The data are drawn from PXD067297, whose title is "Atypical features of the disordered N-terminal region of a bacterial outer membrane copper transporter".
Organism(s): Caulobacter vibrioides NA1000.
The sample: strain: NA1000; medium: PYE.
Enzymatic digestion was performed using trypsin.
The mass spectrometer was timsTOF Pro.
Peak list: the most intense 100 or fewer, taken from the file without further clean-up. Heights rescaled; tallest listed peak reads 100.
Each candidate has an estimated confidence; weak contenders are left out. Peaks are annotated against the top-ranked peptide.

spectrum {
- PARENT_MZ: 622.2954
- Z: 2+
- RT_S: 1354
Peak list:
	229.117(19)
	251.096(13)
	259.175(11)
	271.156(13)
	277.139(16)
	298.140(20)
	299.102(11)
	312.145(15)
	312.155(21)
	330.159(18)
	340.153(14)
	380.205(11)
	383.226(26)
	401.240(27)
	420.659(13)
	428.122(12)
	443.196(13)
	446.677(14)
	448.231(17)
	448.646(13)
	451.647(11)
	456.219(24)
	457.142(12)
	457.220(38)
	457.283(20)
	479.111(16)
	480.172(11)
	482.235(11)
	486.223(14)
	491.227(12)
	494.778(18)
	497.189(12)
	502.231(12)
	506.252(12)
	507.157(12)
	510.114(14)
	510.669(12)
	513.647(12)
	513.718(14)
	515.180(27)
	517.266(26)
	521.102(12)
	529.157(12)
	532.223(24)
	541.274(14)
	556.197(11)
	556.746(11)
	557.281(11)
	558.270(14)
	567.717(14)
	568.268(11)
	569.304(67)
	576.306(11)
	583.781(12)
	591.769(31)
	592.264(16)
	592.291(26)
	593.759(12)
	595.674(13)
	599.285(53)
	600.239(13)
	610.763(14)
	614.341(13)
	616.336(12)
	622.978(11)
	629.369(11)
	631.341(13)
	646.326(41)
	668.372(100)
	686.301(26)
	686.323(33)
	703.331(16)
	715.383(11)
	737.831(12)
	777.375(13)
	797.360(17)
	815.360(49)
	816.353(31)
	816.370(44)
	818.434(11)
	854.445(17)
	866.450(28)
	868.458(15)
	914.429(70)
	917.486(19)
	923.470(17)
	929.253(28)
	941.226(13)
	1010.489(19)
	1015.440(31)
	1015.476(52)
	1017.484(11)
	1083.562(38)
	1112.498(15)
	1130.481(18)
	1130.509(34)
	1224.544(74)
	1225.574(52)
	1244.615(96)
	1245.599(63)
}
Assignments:
599.285: y5
686.323: y6
815.360: y7
914.429: y8
1015.476: y9
1130.509: y10
229.117: b2
558.270: b5
797.360: y7-H2O
1112.498: y10-H2O
556.746: y10-H2O^2
312.155: b3-H2O
816.370: y7 13C
Ranking: {"IDTVESGYMTK": "secure, 99%"}
PTMs: none
Molecular formula: C53H86N12O20S
Calculated monoisotopic mass: 1242.5802 Da
Precursor error: -3.2 ppm
Intensity explained: 19%
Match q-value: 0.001
Source protein: Isocitrate dehydrogenase [NADP] (CCNA_02607, A0A0H3C9I5)
Peptide ends: one end was not made by the enzyme